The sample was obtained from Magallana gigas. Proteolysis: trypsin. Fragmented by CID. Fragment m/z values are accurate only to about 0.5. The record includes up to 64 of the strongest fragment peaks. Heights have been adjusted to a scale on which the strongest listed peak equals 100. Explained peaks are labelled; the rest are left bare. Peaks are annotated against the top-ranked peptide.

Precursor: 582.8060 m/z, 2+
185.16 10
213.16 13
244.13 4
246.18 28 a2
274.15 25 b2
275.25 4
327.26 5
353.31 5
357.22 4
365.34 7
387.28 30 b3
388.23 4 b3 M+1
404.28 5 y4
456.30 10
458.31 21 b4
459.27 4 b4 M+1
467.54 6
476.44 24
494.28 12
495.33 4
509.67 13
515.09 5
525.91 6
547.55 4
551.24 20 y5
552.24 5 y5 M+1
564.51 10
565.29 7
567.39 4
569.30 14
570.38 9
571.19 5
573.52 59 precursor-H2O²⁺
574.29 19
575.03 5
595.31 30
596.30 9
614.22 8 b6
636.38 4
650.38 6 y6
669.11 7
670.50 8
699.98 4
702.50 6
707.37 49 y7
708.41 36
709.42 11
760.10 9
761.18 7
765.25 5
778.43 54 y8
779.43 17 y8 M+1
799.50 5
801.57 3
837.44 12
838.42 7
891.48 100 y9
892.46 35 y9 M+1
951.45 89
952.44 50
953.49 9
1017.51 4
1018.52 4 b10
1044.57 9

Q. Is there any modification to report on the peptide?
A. Yes, report propionamide on C1.

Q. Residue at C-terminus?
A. K, that is, lysine.

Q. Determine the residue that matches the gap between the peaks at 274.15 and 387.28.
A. The peaks are 113.13 apart, matching leucine or isoleucine (L/I) with residue mass 113.08.

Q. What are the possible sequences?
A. C[+71.0371]VLAGVFGAEK - fairly high, 85%

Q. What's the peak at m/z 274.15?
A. The annotation at m/z 274.15 is b2, which stands for the first 2 residues (CV), charge 1+.

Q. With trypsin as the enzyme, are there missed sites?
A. No site was missed.